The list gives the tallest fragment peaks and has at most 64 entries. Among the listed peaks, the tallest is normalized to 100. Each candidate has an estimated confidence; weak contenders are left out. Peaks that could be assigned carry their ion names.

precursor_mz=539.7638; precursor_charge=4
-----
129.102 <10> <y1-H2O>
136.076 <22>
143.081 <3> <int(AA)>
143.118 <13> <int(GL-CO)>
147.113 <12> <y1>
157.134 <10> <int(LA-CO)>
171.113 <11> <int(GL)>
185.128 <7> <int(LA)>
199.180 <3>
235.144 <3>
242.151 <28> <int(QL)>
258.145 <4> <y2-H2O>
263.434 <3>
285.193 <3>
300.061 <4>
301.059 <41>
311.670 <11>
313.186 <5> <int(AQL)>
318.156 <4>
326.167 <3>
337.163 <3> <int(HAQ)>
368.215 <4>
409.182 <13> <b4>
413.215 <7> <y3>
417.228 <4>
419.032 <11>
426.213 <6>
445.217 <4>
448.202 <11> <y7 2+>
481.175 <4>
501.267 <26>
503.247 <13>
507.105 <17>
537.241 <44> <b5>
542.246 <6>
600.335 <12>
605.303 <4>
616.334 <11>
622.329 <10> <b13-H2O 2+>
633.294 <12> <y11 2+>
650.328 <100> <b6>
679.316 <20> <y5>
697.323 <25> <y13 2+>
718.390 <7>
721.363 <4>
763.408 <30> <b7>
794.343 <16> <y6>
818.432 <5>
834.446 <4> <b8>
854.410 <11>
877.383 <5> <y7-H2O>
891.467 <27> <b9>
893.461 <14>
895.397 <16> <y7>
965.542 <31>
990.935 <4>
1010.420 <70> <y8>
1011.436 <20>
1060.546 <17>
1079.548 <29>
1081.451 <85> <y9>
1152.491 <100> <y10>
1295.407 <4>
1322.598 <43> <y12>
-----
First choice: AEHAQLLAGLAAN(deam)TDHEHEK (confidence 99%)
Theoretical neutral mass: 2155.0294 Da | Precursor mass error: -1.5 ppm | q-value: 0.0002 | Source protein: Kinesin light chain (LOC113503845, A0A7E5WLX2) | Measured neutral mass: 2155.026 Da | Residues whose order the peaks leave open: A1-A4, H16-E17, H18-E19

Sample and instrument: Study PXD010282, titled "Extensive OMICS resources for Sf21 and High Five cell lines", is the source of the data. Species listed for the study: Spodoptera frugiperda and Trichoplusia ni. Sample conditions: strain: High Five; material: cells; extract: tryptic peptides, high pH reversed-phase prefractionated; method: MaxQuant Andromeda peak list, HCD FTMS. Digestion enzyme: trypsin. Where isotope peaks gave a fragment's charge, it was converted to its singly charged m/z.